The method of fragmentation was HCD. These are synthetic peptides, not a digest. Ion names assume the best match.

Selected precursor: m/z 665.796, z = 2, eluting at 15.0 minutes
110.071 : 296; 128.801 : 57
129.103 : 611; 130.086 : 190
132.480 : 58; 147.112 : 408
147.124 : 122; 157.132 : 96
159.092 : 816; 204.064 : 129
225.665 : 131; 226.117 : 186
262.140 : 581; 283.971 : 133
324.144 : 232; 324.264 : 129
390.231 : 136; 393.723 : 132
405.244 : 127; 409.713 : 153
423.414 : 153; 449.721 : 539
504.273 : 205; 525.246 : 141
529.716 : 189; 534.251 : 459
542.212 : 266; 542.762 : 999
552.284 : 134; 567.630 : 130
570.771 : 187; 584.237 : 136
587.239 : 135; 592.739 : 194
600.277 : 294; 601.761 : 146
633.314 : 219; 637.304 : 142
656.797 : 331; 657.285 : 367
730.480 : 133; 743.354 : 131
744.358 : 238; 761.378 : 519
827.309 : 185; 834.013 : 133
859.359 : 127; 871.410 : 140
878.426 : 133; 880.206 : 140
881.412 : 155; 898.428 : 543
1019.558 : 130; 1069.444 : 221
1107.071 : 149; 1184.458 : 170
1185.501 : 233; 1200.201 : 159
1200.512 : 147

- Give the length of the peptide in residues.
  It has 10 residues.

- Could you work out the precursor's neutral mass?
  The expression (m/z − 1.00728) × 2 evaluates to 1329.577 Da.

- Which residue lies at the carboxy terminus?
  That is lysine (K).

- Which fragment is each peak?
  [(542.762, "y(8)^2+"), (159.092, "imm(W)"), (129.103, "y(1)-18"), (262.140, "y(2)"), (898.428, "y(7)"), (449.721, "y(7)^2+"), (761.378, "y(6)"), (534.251, "y(8)-17^2+"), (147.112, "y(1)"), (657.285, "precursor-17^2+"), (656.797, "precursor-18^2+"), (110.071, "imm(H)"), (600.277, "y(9)^2+"), (744.358, "y(6)-17"), (324.144, "int WH"), (1069.444, "b(8)"), (633.314, "y(5)"), (504.273, "y(4)"), (592.739, "b(9)^2+"), (130.086, "y(1)-17"), (827.309, "b(6)"), (1184.458, "b(9)"), (881.412, "y(7)-17"), (584.237, "b(9)-17^2+"), (390.231, "y(3)"), (743.354, "y(6)-18")]

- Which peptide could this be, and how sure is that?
  MDWHQENKDK
Confidence: 99%

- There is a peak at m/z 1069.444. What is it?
  Identity of m/z 1069.444: b(8) - the first 8 residues (MDWHQENK), charge 1+.

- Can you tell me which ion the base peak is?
  The ion y(8)^2+ gives the peak at m/z 542.762; it corresponds to the last 8 residues (WHQENKDK), charge 2+.

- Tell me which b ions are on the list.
  b6, b8 and b9.